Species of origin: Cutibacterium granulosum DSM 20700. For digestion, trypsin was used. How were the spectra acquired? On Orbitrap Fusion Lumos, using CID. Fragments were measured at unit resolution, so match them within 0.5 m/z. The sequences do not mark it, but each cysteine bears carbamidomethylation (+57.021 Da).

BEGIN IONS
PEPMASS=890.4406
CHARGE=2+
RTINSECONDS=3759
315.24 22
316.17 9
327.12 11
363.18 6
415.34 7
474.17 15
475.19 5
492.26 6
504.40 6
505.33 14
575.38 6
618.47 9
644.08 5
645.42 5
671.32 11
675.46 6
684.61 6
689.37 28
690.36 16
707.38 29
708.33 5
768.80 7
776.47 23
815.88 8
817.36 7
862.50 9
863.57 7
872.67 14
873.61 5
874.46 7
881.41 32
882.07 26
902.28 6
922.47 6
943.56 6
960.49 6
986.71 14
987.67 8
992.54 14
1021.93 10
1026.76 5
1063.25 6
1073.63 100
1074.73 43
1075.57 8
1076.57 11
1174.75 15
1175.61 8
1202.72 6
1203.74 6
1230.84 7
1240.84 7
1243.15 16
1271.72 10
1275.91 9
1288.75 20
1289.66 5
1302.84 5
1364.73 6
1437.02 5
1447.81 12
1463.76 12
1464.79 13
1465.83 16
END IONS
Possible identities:
  DQTFNTPSLSALQMAR (99%)
Modified residues: none
Calculated mass: 1778.8621 Da
Intensity explained: 48%
From protein: Phosphoserine aminotransferase (serC, A0A9X5LTG5)
Residues: 250-265
Organism: Cutibacterium granulosum
Neutral mass: 1778.867 Da
Residues whose order the peaks leave open: D1-F4, P7-L9, S10-A11, Q13-R16
Matched peaks: 327.12 is b3-H2O | 474.17 is b4-H2O | 492.26 is b4 | 505.33 is y4 | 618.47 is y5 | 689.37 is b6-H2O or y6 | 707.38 is b6 | 708.33 is b6 M+1 | 776.47 is y7 | 874.46 is b8-NH3 | 881.41 is p-H2O(2+) | 1073.63 is y10 | 1074.73 is y10 M+1 | 1174.75 is y11 | 1175.61 is y11 M+1 | 1271.72 is y12-NH3 | 1288.75 is y12 | 1289.66 is y12 M+1